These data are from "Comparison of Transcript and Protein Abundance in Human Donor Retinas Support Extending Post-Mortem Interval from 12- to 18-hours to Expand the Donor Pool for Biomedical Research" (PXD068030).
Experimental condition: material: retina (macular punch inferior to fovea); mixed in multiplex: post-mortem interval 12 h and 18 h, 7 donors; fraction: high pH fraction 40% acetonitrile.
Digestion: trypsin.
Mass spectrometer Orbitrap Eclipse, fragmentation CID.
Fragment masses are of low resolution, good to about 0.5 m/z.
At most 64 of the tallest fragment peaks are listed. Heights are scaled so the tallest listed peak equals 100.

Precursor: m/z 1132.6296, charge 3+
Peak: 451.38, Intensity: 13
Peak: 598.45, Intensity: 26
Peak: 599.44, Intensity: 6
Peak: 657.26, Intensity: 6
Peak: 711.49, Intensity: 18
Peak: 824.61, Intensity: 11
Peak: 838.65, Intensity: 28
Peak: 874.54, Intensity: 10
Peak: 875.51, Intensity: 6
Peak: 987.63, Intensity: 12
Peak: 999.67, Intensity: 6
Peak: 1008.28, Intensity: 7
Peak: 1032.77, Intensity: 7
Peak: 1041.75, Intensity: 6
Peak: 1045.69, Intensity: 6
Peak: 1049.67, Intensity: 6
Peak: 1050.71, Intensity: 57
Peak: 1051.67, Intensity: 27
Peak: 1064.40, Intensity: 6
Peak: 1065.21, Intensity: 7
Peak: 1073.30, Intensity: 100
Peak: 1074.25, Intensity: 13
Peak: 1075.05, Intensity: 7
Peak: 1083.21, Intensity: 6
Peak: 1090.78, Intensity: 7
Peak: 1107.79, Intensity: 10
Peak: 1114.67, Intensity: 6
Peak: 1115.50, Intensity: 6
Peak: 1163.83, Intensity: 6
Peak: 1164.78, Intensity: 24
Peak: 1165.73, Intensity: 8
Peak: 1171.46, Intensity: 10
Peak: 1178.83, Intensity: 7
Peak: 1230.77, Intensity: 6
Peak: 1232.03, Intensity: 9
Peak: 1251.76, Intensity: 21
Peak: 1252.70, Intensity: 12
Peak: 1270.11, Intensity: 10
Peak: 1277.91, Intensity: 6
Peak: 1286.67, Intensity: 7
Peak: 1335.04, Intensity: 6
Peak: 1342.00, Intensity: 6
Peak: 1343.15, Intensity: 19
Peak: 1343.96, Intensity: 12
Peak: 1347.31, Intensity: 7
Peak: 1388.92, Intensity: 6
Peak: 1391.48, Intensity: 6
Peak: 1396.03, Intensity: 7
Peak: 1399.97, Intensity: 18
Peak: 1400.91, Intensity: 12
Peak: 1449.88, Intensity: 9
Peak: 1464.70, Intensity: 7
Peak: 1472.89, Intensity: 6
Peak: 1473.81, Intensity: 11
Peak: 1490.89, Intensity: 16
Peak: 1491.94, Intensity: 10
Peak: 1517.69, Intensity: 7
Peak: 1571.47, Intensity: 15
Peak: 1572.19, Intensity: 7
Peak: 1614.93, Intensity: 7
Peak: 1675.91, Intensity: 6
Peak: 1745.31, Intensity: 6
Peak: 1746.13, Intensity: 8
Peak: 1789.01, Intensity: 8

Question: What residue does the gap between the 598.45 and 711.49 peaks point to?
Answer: The step is 113.04; leucine or isoleucine (L/I) has residue mass 113.08 and matches it.

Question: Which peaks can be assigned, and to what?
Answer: 451.38 is y1 +K[TMTpro] | 598.45 is y2 +F | 711.49 is y3 +L | 824.61 is y4 +L | 1050.71 is y6 +PE | 1164.78 is y7 +N | 1251.76 is y8 +S | 874.54 is b6 | 987.63 is b7 +I | 1230.77 is b9 +QD | 1490.89 is b11 +FI | 1675.91 is b13 +NA | 838.65 is b13++ | 1789.01 is b14 +L | 1073.30 is b17++ +DQL | 1286.67 is b21++ | 1343.15 is b22++ +L | 1399.97 is b23++ +L | 1032.77 is y6-H2O | 1472.89 is b11-H2O | 1107.79 is b18-H2O++ | 1277.91 is b21-H2O++ | 599.44 is y2 isotope | 875.51 is b6 isotope | 1051.67 is y6 isotope | 1165.73 is y7 isotope | 1252.70 is y8 isotope | 1491.94 is b11 isotope

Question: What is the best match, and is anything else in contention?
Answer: {"[TMTpro]-LDQGGVIQDFINALDQLSNPELLFK[TMTpro]": "99%"}

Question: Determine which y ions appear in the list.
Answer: y1, y2, y3, y4, y6, y7 and y8.